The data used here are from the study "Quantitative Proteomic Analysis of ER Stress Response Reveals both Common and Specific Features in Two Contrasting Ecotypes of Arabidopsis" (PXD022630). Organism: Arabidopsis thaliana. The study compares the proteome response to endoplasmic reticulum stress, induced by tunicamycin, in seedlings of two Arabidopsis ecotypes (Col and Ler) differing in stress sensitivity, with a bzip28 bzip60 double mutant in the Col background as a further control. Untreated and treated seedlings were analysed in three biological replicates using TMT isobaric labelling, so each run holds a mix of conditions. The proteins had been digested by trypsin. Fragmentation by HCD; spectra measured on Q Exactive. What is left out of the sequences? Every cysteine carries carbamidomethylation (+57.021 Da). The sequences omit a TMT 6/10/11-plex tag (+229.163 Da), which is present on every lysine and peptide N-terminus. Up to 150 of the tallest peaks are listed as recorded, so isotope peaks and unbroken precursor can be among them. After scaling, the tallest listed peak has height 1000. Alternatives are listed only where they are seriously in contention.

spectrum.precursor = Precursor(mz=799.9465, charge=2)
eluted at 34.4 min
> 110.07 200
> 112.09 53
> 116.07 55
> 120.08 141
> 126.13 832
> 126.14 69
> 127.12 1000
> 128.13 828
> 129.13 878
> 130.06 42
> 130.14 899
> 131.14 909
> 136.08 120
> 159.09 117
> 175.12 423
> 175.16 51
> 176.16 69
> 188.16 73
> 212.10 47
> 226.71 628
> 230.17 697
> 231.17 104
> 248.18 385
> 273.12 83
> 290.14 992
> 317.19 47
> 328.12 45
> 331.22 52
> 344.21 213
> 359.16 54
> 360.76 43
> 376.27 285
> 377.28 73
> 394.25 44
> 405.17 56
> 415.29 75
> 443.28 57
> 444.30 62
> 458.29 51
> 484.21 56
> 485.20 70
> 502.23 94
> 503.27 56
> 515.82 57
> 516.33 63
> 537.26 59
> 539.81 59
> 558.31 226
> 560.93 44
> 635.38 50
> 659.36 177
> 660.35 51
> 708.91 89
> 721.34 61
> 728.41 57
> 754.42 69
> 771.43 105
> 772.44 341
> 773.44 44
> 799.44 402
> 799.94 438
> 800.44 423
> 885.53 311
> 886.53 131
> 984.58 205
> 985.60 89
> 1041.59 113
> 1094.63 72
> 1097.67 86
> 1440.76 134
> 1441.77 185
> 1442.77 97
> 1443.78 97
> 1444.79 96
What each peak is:
175.12 y1
290.14 y2
405.17 y3
502.23 y4
1041.59 y9
344.21 b1
443.28 b2
558.31 b3
659.36 b4
772.44 b5
885.53 b6
984.58 b7
1097.67 b8
273.12 y2-NH3
484.21 y4-H2O
485.20 y4-NH3
754.42 b5-H2O
415.29 a2
799.94 p++
112.09 imm R-NH3
230.17 whole tag
126.13 tag reporter
127.12 tag reporter
128.13 tag reporter
129.13 tag reporter
130.14 tag reporter
131.14 tag reporter
231.17 whole tag M+1
660.35 b4 M+1
773.44 b5 M+1
800.44 p++ M+1
886.53 b6 M+1
985.60 b7 M+1
Possible identities:
* NVDTLIVIPN(+0.98)DR, firm, 99%
Calculated mass: 1597.8878 Da; Precursor error: -5.9 ppm; Bond coverage: 11 of 11; From protein: Cell division protein FtsZ homolog 1, chloroplastic (FTSZ1, Q42545); Location: 219-230; Taxon: Arabidopsis thaliana; Precursor neutral mass: 1597.878 Da; Stretches of unproven order: none